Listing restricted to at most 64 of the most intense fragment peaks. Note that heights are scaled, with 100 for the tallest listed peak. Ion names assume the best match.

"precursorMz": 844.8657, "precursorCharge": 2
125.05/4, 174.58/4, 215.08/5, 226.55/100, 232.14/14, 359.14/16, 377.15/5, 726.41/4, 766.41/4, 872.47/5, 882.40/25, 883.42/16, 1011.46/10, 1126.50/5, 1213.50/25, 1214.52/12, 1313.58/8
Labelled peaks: 232.14 is y2 | 882.40 is y8 | 1011.46 is y9 | 1126.50 is y10 | 1213.50 is y11 | 377.15 is b4 | 359.14 is b4-H2O
Best hit: SGMTVSDEPGFYADGR [0.90]
Elemental formula: C71H105N19O27S | Calculated mass: 1687.7148 Da | Share of listed intensity explained: 38% | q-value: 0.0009 | Protein: Creatinase/aminopeptidase (FOMPIDRAFT_1025722, S8DQN6) | Residues: 518-533 | Residues whose order the peaks leave open: S1-T4, P9-D14, G15-R16

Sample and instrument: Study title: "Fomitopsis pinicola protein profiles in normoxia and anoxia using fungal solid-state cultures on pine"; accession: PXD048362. The sample was sourced from Fomitopsis pinicola. Protease for the digest: trypsin. MS instrument: Orbitrap Exploris 480.